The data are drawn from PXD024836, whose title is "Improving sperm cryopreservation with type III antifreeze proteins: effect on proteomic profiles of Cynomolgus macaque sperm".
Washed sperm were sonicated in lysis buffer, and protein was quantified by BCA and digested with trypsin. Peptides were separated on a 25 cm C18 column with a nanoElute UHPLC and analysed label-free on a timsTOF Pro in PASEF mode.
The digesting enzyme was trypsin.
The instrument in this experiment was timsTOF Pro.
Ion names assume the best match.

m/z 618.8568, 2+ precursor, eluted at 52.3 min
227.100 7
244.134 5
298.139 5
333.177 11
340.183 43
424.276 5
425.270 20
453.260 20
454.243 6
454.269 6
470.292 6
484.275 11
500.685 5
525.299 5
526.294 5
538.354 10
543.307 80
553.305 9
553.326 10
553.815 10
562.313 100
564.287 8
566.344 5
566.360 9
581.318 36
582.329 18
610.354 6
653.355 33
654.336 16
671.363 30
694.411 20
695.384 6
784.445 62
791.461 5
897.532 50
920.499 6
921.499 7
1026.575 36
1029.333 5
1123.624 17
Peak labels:
333.177 → y_3 +EGK
543.307 → y_5 +PL
671.363 → y_6 +Q
784.445 → y_7 +L
897.532 → y_8 +L
1026.575 → y_9 +E
1123.624 → y_10 +P
562.313 → y_10(2+)
340.183 → b_3 +LPE
453.260 → b_4 +L
566.360 → b_5 +L
694.411 → b_6 +Q
791.461 → b_7 +P
525.299 → y_5-H2O
526.294 → y_5-NH3
653.355 → y_6-H2O
654.336 → y_6-NH3
553.305 → y_10-H2O(2+)
553.815 → y_10-NH3(2+)
425.270 → a_4
538.354 → a_5
610.354 → prec-NH3(2+)
227.100 → int(PE)
484.275 → int(ELLQ)
Likeliest peptide: LPELLQPLEGK (more likely than not) / IPELLQPLEGK (less likely)
Leucine and isoleucine cannot be told apart here.